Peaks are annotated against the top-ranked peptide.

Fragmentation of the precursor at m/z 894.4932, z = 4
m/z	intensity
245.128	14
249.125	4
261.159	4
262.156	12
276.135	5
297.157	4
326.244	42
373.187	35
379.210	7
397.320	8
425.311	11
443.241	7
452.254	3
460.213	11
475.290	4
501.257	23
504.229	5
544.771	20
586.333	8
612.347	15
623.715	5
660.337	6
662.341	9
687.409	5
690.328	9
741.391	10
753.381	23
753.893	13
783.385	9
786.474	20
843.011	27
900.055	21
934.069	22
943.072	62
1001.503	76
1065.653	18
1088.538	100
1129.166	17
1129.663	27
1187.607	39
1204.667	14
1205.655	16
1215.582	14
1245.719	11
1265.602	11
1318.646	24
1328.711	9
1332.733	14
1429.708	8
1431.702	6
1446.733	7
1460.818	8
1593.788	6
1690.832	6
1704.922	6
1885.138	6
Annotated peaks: y9 1088.54, y8 1001.50, b17^2 943.07, b3 326.24, y10 1187.61, internal PFQ 373.19, b20^2 iso1 1129.66, b15^2 843.01, y11 1318.65, y8^2 501.26, b17-H2O^2 934.07, b14^2 786.47, y9^2 544.77, b20^2 1129.17, y5 612.35, internal PF 245.13, b4 425.31, y6 741.39, internal PFQMVS 690.33, a4 397.32, b17 1885.14, y13 1593.79, y14 1690.83, internal PFQM 504.23, internal FQ 276.14, internal LF 261.16, y4 475.29
Peptide candidates: {"LVLVKPLGDRGYLFLLSPFQMVSPYEHQTVK": "probable"}
PTMs: none; Elemental formula: C169H264N40O43S; Mass error: +0.4 ppm; Matched intensity: 69%; Backbone bonds with an ion: 13 of 30; From protein: Protein TASOR (Tasor, Q69ZR9); Residues: 451-481

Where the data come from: The biological source of the sample is Mus musculus. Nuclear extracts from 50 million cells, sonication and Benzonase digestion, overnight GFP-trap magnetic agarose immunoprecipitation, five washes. Sample conditions: material: nuclear extract; extract: GFP-trap immunoprecipitate. The digest was prepared with trypsin. The fragmentation method was HCD, and the measurements were made on Q Exactive HF-X.